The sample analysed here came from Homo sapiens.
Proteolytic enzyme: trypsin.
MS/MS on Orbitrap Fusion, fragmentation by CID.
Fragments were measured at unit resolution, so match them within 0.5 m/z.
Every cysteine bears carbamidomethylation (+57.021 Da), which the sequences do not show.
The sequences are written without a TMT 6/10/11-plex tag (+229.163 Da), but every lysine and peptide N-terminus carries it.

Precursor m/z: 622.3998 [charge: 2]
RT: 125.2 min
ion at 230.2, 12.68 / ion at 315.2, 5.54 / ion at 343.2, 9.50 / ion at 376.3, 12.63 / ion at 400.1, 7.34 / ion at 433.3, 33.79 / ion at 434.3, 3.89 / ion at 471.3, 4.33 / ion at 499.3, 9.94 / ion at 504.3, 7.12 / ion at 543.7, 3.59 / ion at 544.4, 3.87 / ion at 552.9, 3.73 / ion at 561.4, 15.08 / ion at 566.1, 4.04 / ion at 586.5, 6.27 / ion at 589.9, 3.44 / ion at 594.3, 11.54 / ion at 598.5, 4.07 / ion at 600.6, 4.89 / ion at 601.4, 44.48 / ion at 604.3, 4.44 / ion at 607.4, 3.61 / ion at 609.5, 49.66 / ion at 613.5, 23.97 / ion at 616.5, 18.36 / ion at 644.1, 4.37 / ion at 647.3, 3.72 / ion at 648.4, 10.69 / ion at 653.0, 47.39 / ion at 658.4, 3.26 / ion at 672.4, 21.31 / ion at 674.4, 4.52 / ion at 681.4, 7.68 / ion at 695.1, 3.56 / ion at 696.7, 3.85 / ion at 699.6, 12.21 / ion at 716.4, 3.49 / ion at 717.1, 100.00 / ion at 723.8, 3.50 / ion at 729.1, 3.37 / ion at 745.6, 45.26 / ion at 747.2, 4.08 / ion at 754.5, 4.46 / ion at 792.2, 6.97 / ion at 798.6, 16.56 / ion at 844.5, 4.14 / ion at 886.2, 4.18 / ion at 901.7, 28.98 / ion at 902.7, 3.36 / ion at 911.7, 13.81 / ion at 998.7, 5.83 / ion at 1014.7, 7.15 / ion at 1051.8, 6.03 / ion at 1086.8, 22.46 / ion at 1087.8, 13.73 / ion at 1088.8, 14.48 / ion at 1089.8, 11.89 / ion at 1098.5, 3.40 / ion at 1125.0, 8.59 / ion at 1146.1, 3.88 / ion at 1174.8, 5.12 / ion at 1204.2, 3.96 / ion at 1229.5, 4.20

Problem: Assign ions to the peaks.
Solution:
343.2  b1
499.3  b3
586.5  b4
613.5  precursor-H2O++
658.4  y6
699.6  b5
745.6  y7
798.6  b6
844.5  y8
901.7  y9
902.7  y9 isotope
911.7  b7
998.7  b8
1051.8  b9-H2O

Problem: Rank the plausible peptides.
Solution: LGVSLVLSAR, 99%

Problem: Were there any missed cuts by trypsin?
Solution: Count: 0.

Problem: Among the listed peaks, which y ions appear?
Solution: y6, y7, y8 and y9.

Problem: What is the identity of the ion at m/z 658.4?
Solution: At m/z 658.4 the ion is y6, which denotes the last 6 residues (LVLSAR), charge 1+.